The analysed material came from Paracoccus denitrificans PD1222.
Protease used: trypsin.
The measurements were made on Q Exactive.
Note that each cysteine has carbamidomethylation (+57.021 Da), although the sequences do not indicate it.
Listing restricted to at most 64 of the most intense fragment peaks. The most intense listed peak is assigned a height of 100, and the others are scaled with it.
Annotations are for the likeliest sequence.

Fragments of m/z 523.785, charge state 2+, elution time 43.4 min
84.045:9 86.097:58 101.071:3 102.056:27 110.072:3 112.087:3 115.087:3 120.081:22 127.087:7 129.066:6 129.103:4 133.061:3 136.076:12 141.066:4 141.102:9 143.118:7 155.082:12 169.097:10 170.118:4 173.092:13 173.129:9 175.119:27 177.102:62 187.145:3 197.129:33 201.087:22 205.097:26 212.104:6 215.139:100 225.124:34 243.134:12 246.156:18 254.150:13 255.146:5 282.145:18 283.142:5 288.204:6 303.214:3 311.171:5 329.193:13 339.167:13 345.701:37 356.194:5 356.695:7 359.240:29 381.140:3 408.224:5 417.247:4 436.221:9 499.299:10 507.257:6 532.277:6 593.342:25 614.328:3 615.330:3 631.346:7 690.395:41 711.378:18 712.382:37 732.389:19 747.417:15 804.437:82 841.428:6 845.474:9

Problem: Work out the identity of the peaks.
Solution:
84.045  immonium E-H2O
86.097  immonium L/I
102.056  a1
112.087  immonium R-NH3
127.087  internal GP-CO
136.076  immonium Y
141.102  internal PA-CO
155.082  internal GP
169.097  internal PA
175.119  y1
212.104  internal GGP
215.139  a2
225.124  b2-H2O
243.134  b2
246.156  y2
282.145  b3-H2O
283.142  internal GGPA
339.167  b4-H2O
345.701  y6^2
359.240  y3
436.221  b5-H2O
507.257  b6-H2O
593.342  y5
690.395  y6
747.417  y7
804.437  y8

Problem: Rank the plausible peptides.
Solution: ELGGPAYLAR (0.99)

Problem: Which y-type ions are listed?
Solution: y1, y2, y3, y5, y6, y7 and y8.

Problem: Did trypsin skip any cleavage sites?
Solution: The peptide contains none.

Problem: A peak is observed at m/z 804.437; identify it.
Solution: m/z 804.437 is y8: the last 8 residues (GGPAYLAR), charge 1+.

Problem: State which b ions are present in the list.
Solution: b2.